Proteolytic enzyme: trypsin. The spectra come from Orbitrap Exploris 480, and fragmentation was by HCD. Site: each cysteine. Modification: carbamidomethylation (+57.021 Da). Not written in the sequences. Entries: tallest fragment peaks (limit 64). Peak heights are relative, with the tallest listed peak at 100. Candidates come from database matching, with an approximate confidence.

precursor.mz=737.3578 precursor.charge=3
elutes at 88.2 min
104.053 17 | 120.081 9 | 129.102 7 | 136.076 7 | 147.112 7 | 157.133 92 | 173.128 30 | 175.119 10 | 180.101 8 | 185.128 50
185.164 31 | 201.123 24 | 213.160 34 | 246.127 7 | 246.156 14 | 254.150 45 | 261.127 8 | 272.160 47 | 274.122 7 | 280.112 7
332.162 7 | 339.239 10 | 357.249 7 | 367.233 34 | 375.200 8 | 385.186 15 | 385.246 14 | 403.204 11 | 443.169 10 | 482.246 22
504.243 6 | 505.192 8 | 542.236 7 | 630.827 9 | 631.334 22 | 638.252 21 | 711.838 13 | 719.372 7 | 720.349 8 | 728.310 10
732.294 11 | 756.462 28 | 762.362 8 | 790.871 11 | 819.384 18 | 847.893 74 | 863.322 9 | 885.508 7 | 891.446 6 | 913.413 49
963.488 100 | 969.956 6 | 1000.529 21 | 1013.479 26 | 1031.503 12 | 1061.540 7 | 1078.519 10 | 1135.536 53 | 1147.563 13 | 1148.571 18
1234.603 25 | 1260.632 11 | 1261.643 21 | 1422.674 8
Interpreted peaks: 104.05 immonium M; 120.08 immonium F; 157.13 a2; 173.13 int(IS-CO); 175.12 y1; 185.13 b2; 201.12 int(IS); 246.16 y2; 254.15 b3-H2O; 272.16 b3; 332.16 int(SLM); 357.25 a4; 367.23 b4-H2O; 375.20 y3; 385.25 b4; 482.25 y8 2+; 504.24 y4; 711.84 y13 2+; 762.36 y14 2+; 790.87 y15 2+; 819.38 y16 2+; 847.89 y17 2+; 913.41 y18 2+; 963.49 y8; 969.96 y19 2+; 1013.48 y20 2+; 1078.52 y9; 1135.54 y10; 1234.60 y11; 1422.67 y13
Putative peptide: AISLMGGGTGMVGDPSFKEEAR (very strong, 99%)
Modifications: none
Observed mass: 2209.052 Da
Residues whose order the peaks leave open: A1-I2, G10-M11, P15-K18
Probably co-isolated: VIIM[Oxidation]DEPTAALGVK, charge 2, m/z 736.91; its peaks: 147.11 y1; 213.16 b2; 756.46 y8; 885.51 y9; 1000.53 y10; 1147.56 y11